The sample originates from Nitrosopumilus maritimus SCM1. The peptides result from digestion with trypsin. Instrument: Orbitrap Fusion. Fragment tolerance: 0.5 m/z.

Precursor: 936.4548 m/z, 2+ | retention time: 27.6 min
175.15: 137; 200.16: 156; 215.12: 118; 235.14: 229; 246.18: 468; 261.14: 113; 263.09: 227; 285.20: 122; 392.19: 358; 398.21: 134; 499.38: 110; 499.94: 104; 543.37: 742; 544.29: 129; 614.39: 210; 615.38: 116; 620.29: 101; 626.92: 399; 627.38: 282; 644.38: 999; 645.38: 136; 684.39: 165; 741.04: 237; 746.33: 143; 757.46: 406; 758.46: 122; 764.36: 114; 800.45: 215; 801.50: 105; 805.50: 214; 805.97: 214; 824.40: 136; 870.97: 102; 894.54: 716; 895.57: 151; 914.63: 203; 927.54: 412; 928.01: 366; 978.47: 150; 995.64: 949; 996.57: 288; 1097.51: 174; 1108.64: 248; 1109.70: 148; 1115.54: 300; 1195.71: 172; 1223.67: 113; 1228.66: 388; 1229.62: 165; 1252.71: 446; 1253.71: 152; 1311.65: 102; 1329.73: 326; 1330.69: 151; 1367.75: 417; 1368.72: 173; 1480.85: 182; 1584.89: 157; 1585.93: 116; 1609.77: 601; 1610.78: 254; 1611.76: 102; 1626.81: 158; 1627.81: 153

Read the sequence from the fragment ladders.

For precursor m/z 936.4548 and charge 2+: neutral mass 1870.895 Da.

Starting from water plus a proton (19.018), the y series reads from the C-terminus:
y1 175.15: +156.13 = R
y2 246.18: +71.03 = A
y ion 543.37: +297.19 = possibly C(+57.02) + H
y ion 644.38: +101.01 = T
y ion 757.46: +113.08 = L/I
y ion 894.54: +137.08 = H
y ion 995.64: +101.10 = T
y ion 1108.64: +113.00 = L/I
y ion 1195.71: +87.07 = S
y ion 1252.71: +57.00 = G
y ion 1367.75: +115.04 = D
y ion 1480.85: +113.10 = L/I
y ion 1609.77: +128.92 = E
Beyond the last y ion, up to the whole peptide (MH+): 262.13 = possibly D + F, or D + M(+15.99), or M + M, or V + Y

Here is the b series, read from the N-terminus and starting from a proton (1.007):
b2 263.09: +262.08 = possibly D + F, or D + M(+15.99), or M + M, or V + Y
b3 392.19: +129.10 = E
b5 620.29: +228.10 = possibly D + L/I, or E + V, or M + P, or N + N
b7 764.36: +144.07 = possibly G + S
b9 978.47: +214.11 = possibly D + V, or L/I + T
b10 1115.54: +137.07 = H
b11 1228.66: +113.12 = L/I
b12 1329.73: +101.07 = T
b ion 1626.81: +297.08 = possibly C(+57.02) + H
From the last b ion to the whole peptide (MH+, less water): 227.08 = possibly A + R, or K/Q + V, or L/I + N

Sequence with mass gaps: [262.08]ELDGSLTHLT[297.08]AR. Mass does not tell L from I, so L stands for either.

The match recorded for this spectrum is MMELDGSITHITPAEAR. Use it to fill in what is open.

262.08: MM, 262.081 by calculation
297.08: PAE, 297.132 by calculation
The whole peptide comes to 1870.892 Da, against 1870.895 measured.

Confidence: 99%
Annotation:
ion	m/z
y_1 +R	175.15
y_2 +A	246.18
y_5 +PAE	543.37
y_6 +T	644.38
y_7 +I	757.46
y_8 +H	894.54
y_9 +T	995.64
y_10 +I	1108.64
y_11 +S	1195.71
y_12 +G	1252.71
y_12^2	626.92
y_13 +D	1367.75
y_13^2	684.39
y_14 +L	1480.85
y_14^2	741.04
y_15 +E	1609.77
y_15^2	805.50
y_16^2 +M	870.97
b_2 +MM	263.09
b_3 +E	392.19
b_5 +LD	620.29
b_7 +GS	764.36
b_9 +IT	978.47
b_10 +H	1115.54
b_11 +I	1228.66
b_12 +T	1329.73
b_15 +PAE	1626.81
b_7-H2O	746.33
b_10-H2O	1097.51
b_12-H2O	1311.65
a_2	235.14
precursor-H2O^2	927.54
y_5 iso1	544.29
y_6 iso1	645.38
y_7 iso1	758.46
y_8 iso1	895.57
y_9 iso1	996.57
y_10 iso1	1109.70
b_11 iso1	1229.62
y_12 iso1	1253.71
b_12 iso1	1330.69
y_13 iso1	1368.72
y_15 iso1	1610.78
b_15 iso1	1627.81